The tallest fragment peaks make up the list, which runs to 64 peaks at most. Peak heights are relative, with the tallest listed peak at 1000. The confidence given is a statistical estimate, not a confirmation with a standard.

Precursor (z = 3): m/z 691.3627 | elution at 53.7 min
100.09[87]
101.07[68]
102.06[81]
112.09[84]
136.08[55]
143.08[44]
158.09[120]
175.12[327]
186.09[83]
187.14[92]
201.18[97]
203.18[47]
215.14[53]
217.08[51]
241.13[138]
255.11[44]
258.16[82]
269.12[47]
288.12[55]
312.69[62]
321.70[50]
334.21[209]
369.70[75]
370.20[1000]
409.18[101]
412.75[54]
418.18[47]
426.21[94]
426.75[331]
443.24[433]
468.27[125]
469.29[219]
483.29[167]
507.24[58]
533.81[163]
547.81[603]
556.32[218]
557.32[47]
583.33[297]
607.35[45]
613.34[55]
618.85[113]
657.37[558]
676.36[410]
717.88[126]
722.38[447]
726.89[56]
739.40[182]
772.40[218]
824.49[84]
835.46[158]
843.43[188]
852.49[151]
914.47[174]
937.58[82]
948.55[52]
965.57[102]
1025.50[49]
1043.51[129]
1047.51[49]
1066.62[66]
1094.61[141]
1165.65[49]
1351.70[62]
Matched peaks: 101.07 [Q immonium] | 102.06 [E immonium] | 112.09 [R-NH3 immonium] | 136.08 [Y immonium] | 143.08 [internal-AA] | 158.09 [y1-NH3] | 175.12 [y1] | 186.09 [internal-GQ] | 187.14 [internal-TI-CO] | 215.14 [internal-TI] | 217.08 [internal-DT] | 258.16 [y2-CH4SO] | 288.12 [internal-ADT] | 312.69 [b2 2+] | 370.20 [b3 2+] | 426.75 [b4 2+] | 443.24 [y4-CH4SO] | 468.27 [b1] | 483.29 [b5 2+] | 507.24 [y4] | 547.81 [b6 2+] | 556.32 [y5-CH4SO] | 557.32 [y5-CH4SO M+1] | 583.33 [b7 2+] | 607.35 [b2-NH3] | 618.85 [b8 2+] | 657.37 [y6-CH4SO] | 676.36 [b9 2+] | 717.88 [b10-H2O 2+] | 722.38 [b3-NH3] | 726.89 [b10 2+] | 739.40 [b3] | 772.40 [y7-CH4SO] | 824.49 [a4] | 835.46 [b4-NH3] | 843.43 [y8-CH4SO] | 852.49 [b4] | 914.47 [y9-CH4SO] | 937.58 [a5] | 948.55 [b5-NH3] | 965.57 [b5] | 1043.51 [y10-CH4SO] | 1066.62 [a6] | 1094.61 [b6] | 1165.65 [b7] | 1351.70 [b9]
Plausible peptides:
* [iTRAQ8plex]-YRDLIEAADTIGQM[Oxidation]R (0.99)
Modified residues: an iTRAQ 8-plex tag on the N-terminus and oxidation on M14
Monoisotopic mass: 2071.0675 Da
Error: -0.6 ppm
Matched intensity: 83%
Backbone bonds with an ion: 12 of 14
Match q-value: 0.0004
Protein match: Conserved oligomeric Golgi complex subunit 1 (Cog1, A0A8I6AFV4)
Location: 78-92
Residues the ladder does not order: G12-M14

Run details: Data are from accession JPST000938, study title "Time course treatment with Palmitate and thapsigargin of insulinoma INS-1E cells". Taxonomy: Rattus rattus. Enzyme used for proteolysis: trypsin. Tandem mass spectra were obtained on LTQ Orbitrap Velos by means of HCD fragmentation.